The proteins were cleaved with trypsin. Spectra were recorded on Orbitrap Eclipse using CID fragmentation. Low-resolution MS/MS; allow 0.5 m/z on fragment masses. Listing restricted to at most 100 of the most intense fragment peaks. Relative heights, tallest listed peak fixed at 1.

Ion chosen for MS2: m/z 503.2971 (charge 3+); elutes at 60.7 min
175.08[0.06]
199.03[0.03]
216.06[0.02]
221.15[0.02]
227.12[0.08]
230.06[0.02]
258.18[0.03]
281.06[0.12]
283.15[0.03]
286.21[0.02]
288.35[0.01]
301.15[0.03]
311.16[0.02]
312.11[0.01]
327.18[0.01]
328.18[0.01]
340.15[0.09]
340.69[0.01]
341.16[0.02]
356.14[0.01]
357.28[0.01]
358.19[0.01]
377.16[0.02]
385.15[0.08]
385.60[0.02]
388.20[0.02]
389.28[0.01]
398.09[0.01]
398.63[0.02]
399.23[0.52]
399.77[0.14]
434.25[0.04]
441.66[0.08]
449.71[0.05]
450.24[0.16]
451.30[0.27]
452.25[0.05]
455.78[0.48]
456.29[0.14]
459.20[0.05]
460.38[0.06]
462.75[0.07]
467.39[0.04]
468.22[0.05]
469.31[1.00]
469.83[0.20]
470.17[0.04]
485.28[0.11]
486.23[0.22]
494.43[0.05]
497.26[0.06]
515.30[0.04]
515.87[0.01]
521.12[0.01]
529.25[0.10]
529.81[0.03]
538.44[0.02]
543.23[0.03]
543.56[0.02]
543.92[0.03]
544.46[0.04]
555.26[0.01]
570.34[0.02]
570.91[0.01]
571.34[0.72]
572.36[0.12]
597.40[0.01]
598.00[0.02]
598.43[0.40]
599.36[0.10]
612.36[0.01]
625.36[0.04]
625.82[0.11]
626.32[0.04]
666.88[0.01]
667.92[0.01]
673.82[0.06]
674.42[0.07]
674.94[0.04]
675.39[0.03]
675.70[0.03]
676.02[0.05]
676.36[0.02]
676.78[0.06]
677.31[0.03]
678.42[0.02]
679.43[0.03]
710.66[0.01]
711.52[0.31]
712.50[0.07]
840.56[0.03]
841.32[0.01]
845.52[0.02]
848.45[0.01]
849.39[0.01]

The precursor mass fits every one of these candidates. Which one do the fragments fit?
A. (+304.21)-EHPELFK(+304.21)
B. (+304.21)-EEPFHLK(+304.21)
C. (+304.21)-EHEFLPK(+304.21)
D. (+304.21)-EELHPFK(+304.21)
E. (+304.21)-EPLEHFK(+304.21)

Chosen: A ((+304.21)-EHPELFK(+304.21)).

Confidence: high, 99%
Marked peaks: {"451.30": "y1 +K(+304.21)", "598.43": "y2 +F", "711.52": "y3 +L", "840.56": "y4 +E", "469.31": "y5(2+) +P", "434.25": "b1 +(+304.21)-E", "571.34": "b2 +H", "399.23": "b4(2+) +PE", "455.78": "b5(2+) +L", "452.25": "y1 isotope", "572.36": "b2 isotope", "599.36": "y2 isotope", "712.50": "y3 isotope"}